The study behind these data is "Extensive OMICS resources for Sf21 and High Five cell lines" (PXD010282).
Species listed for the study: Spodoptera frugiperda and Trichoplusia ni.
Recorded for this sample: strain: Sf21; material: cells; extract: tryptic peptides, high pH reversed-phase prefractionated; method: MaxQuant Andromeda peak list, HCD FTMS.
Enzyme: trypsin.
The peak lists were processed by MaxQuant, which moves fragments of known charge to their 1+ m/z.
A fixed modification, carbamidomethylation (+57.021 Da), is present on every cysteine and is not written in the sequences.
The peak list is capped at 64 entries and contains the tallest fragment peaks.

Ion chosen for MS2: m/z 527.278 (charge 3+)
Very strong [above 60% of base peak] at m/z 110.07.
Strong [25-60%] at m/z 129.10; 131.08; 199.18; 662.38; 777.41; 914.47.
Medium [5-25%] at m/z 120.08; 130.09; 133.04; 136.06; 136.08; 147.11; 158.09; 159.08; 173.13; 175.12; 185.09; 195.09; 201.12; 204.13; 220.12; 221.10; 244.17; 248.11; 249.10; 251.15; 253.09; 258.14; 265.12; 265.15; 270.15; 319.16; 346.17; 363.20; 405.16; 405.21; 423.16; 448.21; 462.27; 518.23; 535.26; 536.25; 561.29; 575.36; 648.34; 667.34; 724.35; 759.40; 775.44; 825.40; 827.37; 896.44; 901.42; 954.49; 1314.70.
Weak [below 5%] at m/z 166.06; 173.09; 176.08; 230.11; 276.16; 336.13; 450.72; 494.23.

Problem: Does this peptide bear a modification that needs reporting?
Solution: Negative.

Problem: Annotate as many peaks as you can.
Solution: {"y1": 175.12, "y3": 363.20, "y4": 462.27, "y5": 575.36, "y6": 662.38, "y7": 777.41, "y8": 914.47, "y12": 1314.70, "y1-NH3": 158.09, "y3-NH3": 346.17, "y7-H2O": 759.40, "b2-H2O": 248.11, "b2-NH3": 249.10, "b4-NH3": 423.16, "b5-H2O": 535.26, "b6-H2O": 648.34, "b8-NH3": 901.42, "b8-H2O++": 450.72, "b9-H2O++": 494.23, "SL-CO internal": 173.13, "SL internal": 201.12, "LH internal": 251.15, "HD internal": 253.09, "immonium H": 110.07}

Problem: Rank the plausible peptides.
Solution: QHSSLLHDSIVSTR, 99%

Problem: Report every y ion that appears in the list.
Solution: y1, y3, y4, y5, y6, y7, y8 and y12.

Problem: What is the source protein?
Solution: Uncharacterized protein LOC118276612 (LOC118276612, A0A9R0DFM9, Spodoptera frugiperda), residues 572 to 585 (not unique: other genes encoding it, 1).

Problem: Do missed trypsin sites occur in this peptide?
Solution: No.

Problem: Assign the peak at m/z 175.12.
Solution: Ion y1 is the peak at m/z 175.12: the last residue (R), charge 1+.